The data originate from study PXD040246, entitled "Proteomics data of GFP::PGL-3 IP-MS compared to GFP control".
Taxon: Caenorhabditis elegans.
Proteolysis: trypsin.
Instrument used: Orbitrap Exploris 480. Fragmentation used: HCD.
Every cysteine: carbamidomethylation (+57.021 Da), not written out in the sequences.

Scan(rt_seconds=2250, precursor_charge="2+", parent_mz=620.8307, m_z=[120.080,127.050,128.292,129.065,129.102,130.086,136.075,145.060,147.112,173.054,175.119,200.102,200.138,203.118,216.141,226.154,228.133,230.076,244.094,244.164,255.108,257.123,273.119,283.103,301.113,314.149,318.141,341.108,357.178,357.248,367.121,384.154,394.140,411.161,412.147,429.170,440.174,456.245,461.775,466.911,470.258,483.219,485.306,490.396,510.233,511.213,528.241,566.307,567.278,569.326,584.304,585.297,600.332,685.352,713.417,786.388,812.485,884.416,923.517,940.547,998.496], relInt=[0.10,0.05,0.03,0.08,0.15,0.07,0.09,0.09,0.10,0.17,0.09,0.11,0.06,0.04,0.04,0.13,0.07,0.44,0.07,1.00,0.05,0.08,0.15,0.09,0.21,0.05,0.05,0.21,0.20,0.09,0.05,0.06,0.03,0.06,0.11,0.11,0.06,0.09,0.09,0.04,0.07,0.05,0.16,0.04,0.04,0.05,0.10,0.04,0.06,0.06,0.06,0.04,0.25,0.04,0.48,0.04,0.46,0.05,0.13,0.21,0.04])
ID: N(deam)GGAQVIDGAIPK
Certainty: 98%
Alternatives: n/a
Modifications: deamidation on N1; Molecular formula: C53H89N15O19; Mass error: +0.7 ppm; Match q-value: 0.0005; Protein match: Dimethylglycine dehydrogenase, mitochondrial (CELE_Y37E3.17, A0A486WWC6); Protein's organism: Caenorhabditis elegans; Neutral mass: 1239.647 Da; Order not shown by the fragments: N1-G2, G9-A10
Peak annotations: y2 244.164 | y7 713.417 | y8 812.485 | b3 230.076 | y6 600.332 | b4 301.113 | y9 940.547 | int(IDGA) 357.178 | b2 173.054 | y5 485.306 | a4 273.119 | y1-H2O 129.102 | y2-H2O 226.154 | y9-NH3 923.517 | b5-NH3 412.147 | int(AQ) 200.102 | b5 429.170 | y1 147.112 | b6 528.241 | int(QVID) 456.245 | b4-H2O 283.103 | a2 145.060 | y3 357.248 | int(GAQ) 257.123 | int(GA) 129.065 | int(QV) 228.133 | int(DGA) 244.094 | y1-NH3 130.086 | int(QV-CO) 200.138 | b5-H2O 411.161 | b6-NH3 511.213 | b10 884.416 | b6-H2O 510.233